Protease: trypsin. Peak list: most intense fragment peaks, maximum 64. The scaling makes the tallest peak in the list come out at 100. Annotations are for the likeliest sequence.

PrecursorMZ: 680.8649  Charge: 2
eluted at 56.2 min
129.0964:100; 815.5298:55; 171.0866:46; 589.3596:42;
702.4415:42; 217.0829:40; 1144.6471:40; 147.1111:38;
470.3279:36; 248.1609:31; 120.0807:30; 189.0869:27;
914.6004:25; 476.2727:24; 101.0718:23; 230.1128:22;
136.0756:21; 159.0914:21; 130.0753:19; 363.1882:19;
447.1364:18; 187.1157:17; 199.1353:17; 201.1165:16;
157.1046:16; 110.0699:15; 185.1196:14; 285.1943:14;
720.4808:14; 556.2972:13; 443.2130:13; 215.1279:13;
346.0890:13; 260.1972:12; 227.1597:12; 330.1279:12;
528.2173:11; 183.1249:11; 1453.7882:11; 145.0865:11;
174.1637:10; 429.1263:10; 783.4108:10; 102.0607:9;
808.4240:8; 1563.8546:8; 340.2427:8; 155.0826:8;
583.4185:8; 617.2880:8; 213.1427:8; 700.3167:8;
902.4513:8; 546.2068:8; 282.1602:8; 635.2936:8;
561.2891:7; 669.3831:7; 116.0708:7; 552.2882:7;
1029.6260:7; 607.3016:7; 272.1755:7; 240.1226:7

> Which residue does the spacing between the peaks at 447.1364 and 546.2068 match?
Gap: 99.0704 | Match: valine (V) | Residue mass: 99.0684

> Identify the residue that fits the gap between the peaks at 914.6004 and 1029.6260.
The gap amounts to 115.0256; the matching residue is aspartate (D) at residue mass 115.0269.

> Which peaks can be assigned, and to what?
y1 +K 147.1111; y2 +T 248.1609; y3 +D 363.1882; y4 +L 476.2727; y5 +I 589.3596; y6 +I 702.4415; y7 +L 815.5298; y8 +V 914.6004; y9 +D 1029.6260; y10 +N(deam) 1144.6471; b2 +TD 217.0829; b4 +N(deam)D 447.1364; b5 +V 546.2068; b4-H2O 429.1263; a2 189.0869; int N(deam)DV 330.1279; int DN(deam)D 346.0890; int N(deam)DVL 443.2130

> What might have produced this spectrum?
TDN(deam)DVLIILDTK
Certainty: 0.99